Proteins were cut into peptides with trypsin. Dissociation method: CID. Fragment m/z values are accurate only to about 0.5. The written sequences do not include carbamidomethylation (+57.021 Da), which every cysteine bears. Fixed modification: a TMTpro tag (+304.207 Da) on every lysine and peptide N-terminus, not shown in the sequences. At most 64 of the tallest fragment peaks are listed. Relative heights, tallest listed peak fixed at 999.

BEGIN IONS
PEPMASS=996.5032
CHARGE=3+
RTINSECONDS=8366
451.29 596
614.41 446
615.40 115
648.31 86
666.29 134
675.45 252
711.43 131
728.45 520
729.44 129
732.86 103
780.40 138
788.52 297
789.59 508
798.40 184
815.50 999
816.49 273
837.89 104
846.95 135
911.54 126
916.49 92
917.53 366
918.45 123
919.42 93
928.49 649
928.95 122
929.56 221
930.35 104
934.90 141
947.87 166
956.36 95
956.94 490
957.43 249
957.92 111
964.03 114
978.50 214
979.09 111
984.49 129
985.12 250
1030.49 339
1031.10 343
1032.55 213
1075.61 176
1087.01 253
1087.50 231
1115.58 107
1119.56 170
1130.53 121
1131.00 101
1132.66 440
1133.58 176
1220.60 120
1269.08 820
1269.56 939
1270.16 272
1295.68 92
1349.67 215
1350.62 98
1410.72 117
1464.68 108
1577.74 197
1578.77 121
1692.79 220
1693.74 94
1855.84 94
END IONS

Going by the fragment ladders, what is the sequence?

The uncharged mass of the precursor at m/z 996.5032 (3+) is 2986.488 Da.

y series, C-terminal residue first, counted from water plus a proton (19.018):
y1 451.29: +432.27 = K(+304.21)
y2 614.41: +163.12 = Y
y3 728.45: +114.04 = N
y4 815.50: +87.05 = S
y6 1075.61: +260.11 = possibly E + M, or F + L/I, or L/I + M(+15.99), or P + Y (order not shown)
y7 1132.66: +57.05 = G
y8 1295.68: +163.02 = Y
y9 1410.72: +115.04 = D
The gap from the last y ion to the whole peptide (MH+) is 1576.78, which corresponds to a gap, left open

Starting from a proton (1.007), the b series reads from the N-terminus:
b(n) 675.45: +674.44 = a gap, left open
b(n) 788.52: +113.07 = L/I
b(n) 917.53: +129.01 = E
b(n) 1032.55: +115.02 = D
b(n) 1119.56: +87.01 = S
b(n) 1220.60: +101.04 = T
b(n) 1349.67: +129.07 = E
b(n) 1464.68: +115.01 = D
b(n) 1577.74: +113.06 = L/I
b(n) 1692.79: +115.05 = D
b(n) 1855.84: +163.05 = Y

Result: <674.44>LEDSTEDLDYG<260.11>SNYK, incomplete where a mass is shown. Any L could be I.

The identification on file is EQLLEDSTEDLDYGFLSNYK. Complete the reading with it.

674.44: [TMTpro]-EQL, 674.392 by calculation
260.11: FL, 260.152 by calculation
Calculated mass 2986.494 Da; observed 2986.488 Da.

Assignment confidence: high
Annotated peaks: 815.50 [y4] | 1269.56 [b19²⁺] | 928.49 [y5 or b13²⁺] | 451.29 [y1] | 728.45 [y3] | 789.59 [b11²⁺] | 956.94 [b14²⁺] | 614.41 [y2] | 1132.66 [y7] | 917.53 [b5] | 1030.49 [b15²⁺] | 788.52 [b4] | 816.49 [y4 isotope] | 1087.01 [b16²⁺] | 675.45 [b3] | 1692.79 [b12] | 1349.67 [b9] | 978.50 [y14²⁺] | 1032.55 [b6] | 1577.74 [b11] | 798.40 [y4-NH3] | 1075.61 [y6] | 1133.58 [y7 isotope] | 1119.56 [b7] | 934.90 [y13²⁺] | 780.40 [b11-H2O²⁺] | 846.95 [b12²⁺] | 711.43 [y3-NH3] | 729.44 [y3 isotope] | 911.54 [y5-NH3] | 918.45 [b5 isotope] | 1578.77 [b11 isotope] | 1130.53 [b17²⁺] | 1220.60 [b8] | 1410.72 [y9] | 615.40 [y2 isotope] | 1464.68 [b10] | 1115.58 [y7-NH3] | 837.89 [b12-H2O²⁺] | 732.86 [b10²⁺] | 1350.62 [b9 isotope] | 1693.74 [b12 isotope] | 1855.84 [b13] | 1295.68 [y8] | 648.31 [y8²⁺]